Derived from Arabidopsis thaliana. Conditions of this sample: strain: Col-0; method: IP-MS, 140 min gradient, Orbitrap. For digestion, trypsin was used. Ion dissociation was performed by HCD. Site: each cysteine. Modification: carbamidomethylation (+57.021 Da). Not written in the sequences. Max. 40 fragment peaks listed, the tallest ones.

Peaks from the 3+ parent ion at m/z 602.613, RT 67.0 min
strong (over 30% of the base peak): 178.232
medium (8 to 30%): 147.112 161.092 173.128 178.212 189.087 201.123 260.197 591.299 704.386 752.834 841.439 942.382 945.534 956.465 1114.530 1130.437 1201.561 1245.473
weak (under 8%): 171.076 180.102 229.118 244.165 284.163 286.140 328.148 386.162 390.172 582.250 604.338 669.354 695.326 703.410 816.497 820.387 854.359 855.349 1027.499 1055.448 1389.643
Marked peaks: 260.197 y2, 161.092 a2, 1201.561 y11, 189.087 b2, 591.299 y5, 147.112 y1, 173.128 int SL-CO, 1114.530 y10, 841.439 y7, 956.465 y8, 752.834 y14 2+, 201.123 int SL, 704.386 y6, 1027.499 y9, 286.140 int LDG, 695.326 y13 2+, 229.118 int LD, 284.163 b3-H2O, 171.076 b2-H2O, 1389.643 y13
Peptide matches:
#1 TSLDGMSSADHLSEDLK (99%)
PTMs: none; Monoisotopic mass: 1804.8149 Da; Explained intensity: 48%; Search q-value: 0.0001; Observed mass: 1804.817 Da